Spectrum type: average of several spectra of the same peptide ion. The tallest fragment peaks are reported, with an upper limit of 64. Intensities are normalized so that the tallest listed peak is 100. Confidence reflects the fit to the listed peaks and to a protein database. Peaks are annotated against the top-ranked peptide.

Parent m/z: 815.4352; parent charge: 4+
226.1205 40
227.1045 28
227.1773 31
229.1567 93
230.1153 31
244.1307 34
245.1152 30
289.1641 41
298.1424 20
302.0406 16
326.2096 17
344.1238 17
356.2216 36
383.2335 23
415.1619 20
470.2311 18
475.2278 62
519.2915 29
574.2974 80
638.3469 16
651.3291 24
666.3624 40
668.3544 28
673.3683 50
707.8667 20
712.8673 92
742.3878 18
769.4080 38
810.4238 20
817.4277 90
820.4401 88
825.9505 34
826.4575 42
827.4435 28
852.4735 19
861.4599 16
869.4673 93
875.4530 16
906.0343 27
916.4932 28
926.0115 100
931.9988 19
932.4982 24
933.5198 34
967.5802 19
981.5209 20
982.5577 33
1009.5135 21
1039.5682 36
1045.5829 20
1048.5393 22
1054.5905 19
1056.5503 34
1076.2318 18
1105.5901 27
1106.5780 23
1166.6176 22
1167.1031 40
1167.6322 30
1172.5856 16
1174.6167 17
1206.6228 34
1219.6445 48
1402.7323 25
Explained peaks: 289.16 [y2] | 475.23 [y4] | 574.30 [y5] | 673.37 [y6] | 820.44 [y7] | 933.52 [y8] | 1048.54 [y9] | 1206.62 [y11] | 1402.73 [y13] | 1056.55 [b9] | 916.49 [y8-NH3] | 226.12 [b2-NH3] | 298.14 [internal PEA] | 470.23 [internal PVGTD]
Best hit: NKPEAQFQLM[+15.9949]NLLSLLPVGTDIFVVGENR [0.85]
Modified residues: oxidation on M10; Theoretical neutral mass: 3257.7118 Da; Taxon: Escherichia coli; Stretches of unproven order: N1-L9, M10-L16, P17-V18, G19-T20, G26-E27, N28-R29

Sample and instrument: Species of origin: Escherichia coli. Fragmented using HCD.